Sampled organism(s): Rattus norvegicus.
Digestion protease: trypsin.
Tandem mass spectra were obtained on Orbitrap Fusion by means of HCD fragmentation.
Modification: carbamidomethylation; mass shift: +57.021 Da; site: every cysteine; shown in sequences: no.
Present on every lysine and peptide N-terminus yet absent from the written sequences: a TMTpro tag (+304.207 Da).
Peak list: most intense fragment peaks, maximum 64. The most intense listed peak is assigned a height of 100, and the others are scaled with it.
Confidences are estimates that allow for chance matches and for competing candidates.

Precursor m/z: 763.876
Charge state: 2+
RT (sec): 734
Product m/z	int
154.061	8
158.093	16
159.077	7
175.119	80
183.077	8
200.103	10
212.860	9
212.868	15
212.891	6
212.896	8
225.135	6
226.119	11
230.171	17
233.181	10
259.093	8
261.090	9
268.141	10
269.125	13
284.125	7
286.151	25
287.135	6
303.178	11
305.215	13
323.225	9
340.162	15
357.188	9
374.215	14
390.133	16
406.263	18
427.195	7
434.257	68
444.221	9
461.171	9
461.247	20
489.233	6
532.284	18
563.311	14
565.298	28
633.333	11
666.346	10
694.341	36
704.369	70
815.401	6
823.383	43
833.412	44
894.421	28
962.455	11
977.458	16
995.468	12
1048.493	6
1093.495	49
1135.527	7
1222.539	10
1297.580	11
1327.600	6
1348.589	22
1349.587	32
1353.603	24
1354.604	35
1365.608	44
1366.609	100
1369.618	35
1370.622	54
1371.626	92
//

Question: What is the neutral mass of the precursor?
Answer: 1525.737 Da, calculated as (m/z − 1.00728) × 2.

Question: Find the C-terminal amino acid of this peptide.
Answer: Arginine, written R.

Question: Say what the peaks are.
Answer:
- y1+ +R, 175.119
- y2+ +Q, 303.178
- y3+ +A, 374.215
- y4+ +S, 461.247
- y5+ +A, 532.284
- y6+ +T, 633.333
- y7+ +A, 704.369
- y8+ +E, 833.412
- y9+ +E, 962.455
- y10+ +M, 1093.495
- b1+ +E, 434.257
- b2+ +M, 565.298
- b3+ +E, 694.341
- b4+ +E, 823.383
- b5+ +A, 894.421
- b6+ +T, 995.468
- y1-NH3+, 158.093
- y2-NH3+, 286.151
- y3-NH3+, 357.188
- y4-NH3+, 444.221
- y8-H2O+, 815.401
- b6-H2O+, 977.458
- b7-H2O+, 1048.493
- b8-H2O+, 1135.527
- a1+, 406.263
- a3+, 666.346
- int(AS), 159.077
- int(AQ), 200.103
- int(EE), 259.093
- int(ME), 261.090
- int(SAQ-H2O), 269.125
- int(SAQ), 287.135
- int(MEE), 390.133
- int(MEEA), 461.171
- tag ion, 305.215

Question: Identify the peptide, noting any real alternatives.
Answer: EMEEATASAQR 99%

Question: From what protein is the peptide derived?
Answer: Vacuolar protein sorting-associated protein 18 homolog (Vps18, F7F0E9), residues 822 to 832.

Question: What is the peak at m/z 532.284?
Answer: Identity of m/z 532.284: y5+ - the last 5 residues (ASAQR), charge 1+.

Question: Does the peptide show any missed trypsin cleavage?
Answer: None.